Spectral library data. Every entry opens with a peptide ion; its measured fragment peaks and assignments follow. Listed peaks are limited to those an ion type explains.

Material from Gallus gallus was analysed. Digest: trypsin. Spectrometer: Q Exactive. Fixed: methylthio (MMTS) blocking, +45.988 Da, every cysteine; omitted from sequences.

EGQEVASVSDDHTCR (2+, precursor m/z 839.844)
101.071	204	immonium Q
110.072	76	immonium H
169.061	81	b2-18
175.119	112	y1
186.087	169	int. GQ
229.119	86	int. EV
297.119	431	b3-18
315.130	241	b3
324.116	36	y2
357.178	45	int. QEV
426.161	278	b4-18
444.173	193	b4
525.228	76	b5-18
562.223	418	y4
677.249	196	y5
879.308	450	y7
978.376	233	y8
1065.409	607	y9
1118.426	116	y10-18
1136.445	999	y10
1235.514	324	y11
1364.557	146	y12
How sure: 0.99

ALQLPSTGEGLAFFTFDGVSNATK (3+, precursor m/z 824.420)
101.071	506	immonium Q
102.054	126	immonium E
120.081	999	immonium F
147.113	215	y1
157.133	231	a2
313.185	542	b3
433.240	78	y4
520.274	200	y5
676.366	230	y7
791.398	331	y8
897.458	195	b9
920.454	127	y9-18
938.458	760	y9
1039.509	310	y10
1138.599	101	b12
1186.574	219	y11
1404.661	110	y13
How sure: 0.99

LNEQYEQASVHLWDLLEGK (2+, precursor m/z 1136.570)
101.071	177	immonium Q
110.072	256	immonium H
136.075	256	immonium Y
159.092	82	immonium W
200.137	134	a2
204.131	896	y2
223.155	70	int. HL-28
228.134	875	b2
244.092	211	int. NE
251.149	74	int. HL
258.108	392	int. EQ
293.114	115	int. YE
315.166	557	y3-18
333.177	571	y3
340.151	180	b3-17
357.182	500	b3
372.152	359	int. NEQ
403.159	162	int. EQY-18
415.198	86	int. LWD
421.174	164	int. EQY
437.252	62	int. SVHL
446.262	427	y4
468.209	124	b4-17
485.233	363	b4
535.217	112	int. NEQY
552.256	144	int. HLWD
559.347	485	y5
631.272	104	b5-17
648.296	185	b5
674.373	447	y6
760.317	157	b6-17
860.450	700	y7
894.449	190	y15^2
973.536	492	y8
1023.002	263	y17^2
1110.592	999	y9
1128.047	222	precursor-17^2
1296.686	701	y11
1299.577	316	b11
1367.726	652	y12
1412.663	257	b12
1478.757	314	y13-17
1495.765	402	y13
1606.791	176	y14-18
1624.829	670	y14
1713.760	304	b14
1787.908	313	y15
1826.836	182	b15
1939.921	234	b16
How sure: 0.99

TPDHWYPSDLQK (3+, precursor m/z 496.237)
110.071	425	immonium H
136.076	999	immonium Y
147.111	519	y1
159.093	698	immonium W
275.171	170	y2
344.188	145	y6^2
451.194	174	b4
486.261	112	y4-17
503.274	113	y4
590.317	262	y5
637.280	112	b5
687.367	513	y6
850.445	119	y7
How sure: 0.99

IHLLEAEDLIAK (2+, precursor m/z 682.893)
102.056	53	immonium E
110.072	389	immonium H
130.084	103	y1-17
147.112	197	y1
218.150	216	y2
223.154	298	a2
229.118	27	int. DL
251.150	999	b2
314.172	21	int. LEA
316.114	32	int. AED
331.234	75	y3
342.201	28	int. DLI
364.234	456	b3
493.276	28	int. HLLE
606.361	40	b5
626.354	219	y11^2
688.391	35	y6
759.424	93	y7
888.464	124	y8
921.463	213	b8
983.544	156	y9-18
1001.551	303	y9
1034.553	120	b9
1114.637	399	y10
How sure: 0.99